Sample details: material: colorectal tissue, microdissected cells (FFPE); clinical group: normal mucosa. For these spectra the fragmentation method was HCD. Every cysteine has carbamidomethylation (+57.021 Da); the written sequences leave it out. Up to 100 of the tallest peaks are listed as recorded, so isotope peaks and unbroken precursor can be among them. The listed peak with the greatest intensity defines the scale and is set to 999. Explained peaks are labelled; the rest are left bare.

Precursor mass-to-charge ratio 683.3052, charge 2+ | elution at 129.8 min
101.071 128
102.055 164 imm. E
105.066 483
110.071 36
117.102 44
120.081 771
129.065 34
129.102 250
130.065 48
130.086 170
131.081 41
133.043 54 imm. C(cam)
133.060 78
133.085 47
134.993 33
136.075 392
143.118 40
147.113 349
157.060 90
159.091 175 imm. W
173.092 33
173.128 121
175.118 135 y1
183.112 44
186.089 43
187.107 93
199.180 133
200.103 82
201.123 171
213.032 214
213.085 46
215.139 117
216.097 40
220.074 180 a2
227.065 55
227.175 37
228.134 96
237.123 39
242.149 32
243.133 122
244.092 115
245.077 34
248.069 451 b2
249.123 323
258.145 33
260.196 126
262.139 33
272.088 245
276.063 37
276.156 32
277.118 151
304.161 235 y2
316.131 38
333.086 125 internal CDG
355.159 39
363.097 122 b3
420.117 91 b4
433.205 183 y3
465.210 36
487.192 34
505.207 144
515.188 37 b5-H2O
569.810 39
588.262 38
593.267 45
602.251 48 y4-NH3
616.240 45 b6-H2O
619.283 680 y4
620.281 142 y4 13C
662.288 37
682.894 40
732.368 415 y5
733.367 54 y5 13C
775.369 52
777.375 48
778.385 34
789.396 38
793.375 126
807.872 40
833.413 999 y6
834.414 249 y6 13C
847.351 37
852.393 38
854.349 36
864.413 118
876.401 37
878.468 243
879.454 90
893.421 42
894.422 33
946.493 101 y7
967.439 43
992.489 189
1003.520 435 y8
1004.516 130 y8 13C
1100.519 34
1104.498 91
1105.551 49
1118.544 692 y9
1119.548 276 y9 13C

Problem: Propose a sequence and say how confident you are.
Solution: SCDGLTIWEER (confidence 99%)

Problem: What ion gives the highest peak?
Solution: Ion y6 is the peak at m/z 833.413: the last 6 residues (TIWEER), charge 1+.

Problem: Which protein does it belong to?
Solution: Copper chaperone for superoxide dismutase (CCS, O14618), residues 245 to 255.